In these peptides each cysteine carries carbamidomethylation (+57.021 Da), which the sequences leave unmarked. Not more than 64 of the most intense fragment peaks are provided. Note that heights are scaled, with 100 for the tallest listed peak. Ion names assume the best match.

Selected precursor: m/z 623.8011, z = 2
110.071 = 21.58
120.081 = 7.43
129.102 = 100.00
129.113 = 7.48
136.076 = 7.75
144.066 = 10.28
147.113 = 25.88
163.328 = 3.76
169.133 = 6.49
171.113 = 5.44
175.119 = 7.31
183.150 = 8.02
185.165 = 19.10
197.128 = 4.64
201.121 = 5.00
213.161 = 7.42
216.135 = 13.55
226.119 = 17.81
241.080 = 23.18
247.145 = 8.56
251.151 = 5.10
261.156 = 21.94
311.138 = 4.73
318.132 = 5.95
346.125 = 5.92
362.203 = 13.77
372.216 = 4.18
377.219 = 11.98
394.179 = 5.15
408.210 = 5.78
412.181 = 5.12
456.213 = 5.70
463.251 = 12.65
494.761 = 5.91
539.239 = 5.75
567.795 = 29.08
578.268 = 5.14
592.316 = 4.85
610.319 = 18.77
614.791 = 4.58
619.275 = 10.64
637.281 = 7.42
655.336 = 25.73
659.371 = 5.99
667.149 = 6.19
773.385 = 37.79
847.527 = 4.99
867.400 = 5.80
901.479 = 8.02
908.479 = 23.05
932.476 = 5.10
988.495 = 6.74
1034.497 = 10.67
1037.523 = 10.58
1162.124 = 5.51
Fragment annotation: [(147.11, "y1 +K"), (261.16, "y2 +N"), (362.20, "y3 +T"), (463.25, "y4 +T"), (610.32, "y5 +F"), (773.39, "y6 +Y"), (901.48, "y7 +K"), (494.76, "y8^2 +S"), (144.07, "b1 +(+42.01)-T"), (346.13, "b3 +DS"), (637.28, "b5 +KY"), (129.10, "y1-H2O"), (592.32, "y5-H2O"), (241.08, "b2-H2O"), (456.21, "b4-H2O"), (619.28, "b5-H2O"), (867.40, "b7-H2O"), (318.13, "a3"), (614.79, "precursor-H2O^2"), (120.08, "imm(F)"), (136.08, "imm(Y)")]
Best hit: (+42.01)-TDSKYFTTNK (99%)
Modifications: acetylation on the N-terminus; Molecular formula: C55H83N13O20; Calculated mass: 1245.5877 Da; Precursor error: -0.1 ppm; Matched intensity: 52%; Cleavages seen: 9 of 9; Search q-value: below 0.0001; Protein: AP-2 complex subunit beta (AP2B1, P63010); Species: Homo sapiens; Measured neutral mass: 1245.588 Da; Order taken from the database: none

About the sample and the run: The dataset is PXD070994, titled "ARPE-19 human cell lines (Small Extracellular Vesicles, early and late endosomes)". Sample organism: Homo sapiens. The study asks how LAMP2A, whose levels decline with aging, affects endosomal maturation, the protein content of endosomes and the exosome pathway in retinal pigment epithelial cells. Wild-type and knockout ARPE-19 cells were compared by label-free proteomics of small extracellular vesicles, early endosomes and late endosomes. Protease: trypsin. The experiment used Q Exactive HF as its mass spectrometer.